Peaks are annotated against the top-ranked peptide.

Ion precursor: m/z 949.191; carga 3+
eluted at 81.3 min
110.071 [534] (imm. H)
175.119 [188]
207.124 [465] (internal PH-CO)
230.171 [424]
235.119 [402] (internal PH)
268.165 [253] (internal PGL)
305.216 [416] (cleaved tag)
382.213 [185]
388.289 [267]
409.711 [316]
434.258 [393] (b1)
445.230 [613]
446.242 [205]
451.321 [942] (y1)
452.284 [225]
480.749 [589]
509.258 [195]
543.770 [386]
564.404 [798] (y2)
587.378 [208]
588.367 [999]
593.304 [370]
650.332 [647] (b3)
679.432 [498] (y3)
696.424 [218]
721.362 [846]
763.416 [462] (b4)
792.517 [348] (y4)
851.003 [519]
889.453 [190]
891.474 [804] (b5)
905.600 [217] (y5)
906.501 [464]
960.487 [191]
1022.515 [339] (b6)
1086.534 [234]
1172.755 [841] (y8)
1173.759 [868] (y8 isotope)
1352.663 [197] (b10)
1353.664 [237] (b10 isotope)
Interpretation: (tmtpro)-ESELQMTSAASPHPGLLLDLK(tmtpro), probability 99%
Theoretical neutral mass: 2844.5552 Da; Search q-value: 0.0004; Source protein: Zinc finger protein 106 (ZNF106, Q9H2Y7); Protein's organism: Homo sapiens; Stretches of unproven order: S2-E3, T7-A10, S11-H13, P14-L16

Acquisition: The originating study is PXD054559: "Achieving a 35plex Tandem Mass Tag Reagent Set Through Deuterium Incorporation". Sample origin: Homo sapiens. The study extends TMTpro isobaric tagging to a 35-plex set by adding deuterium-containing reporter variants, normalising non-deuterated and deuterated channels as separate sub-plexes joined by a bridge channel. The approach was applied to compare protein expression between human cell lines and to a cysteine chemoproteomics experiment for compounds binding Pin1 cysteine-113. Conditions of this sample: material: cells. Peptides were generated by digestion with trypsin. Fragmentation was done with HCD.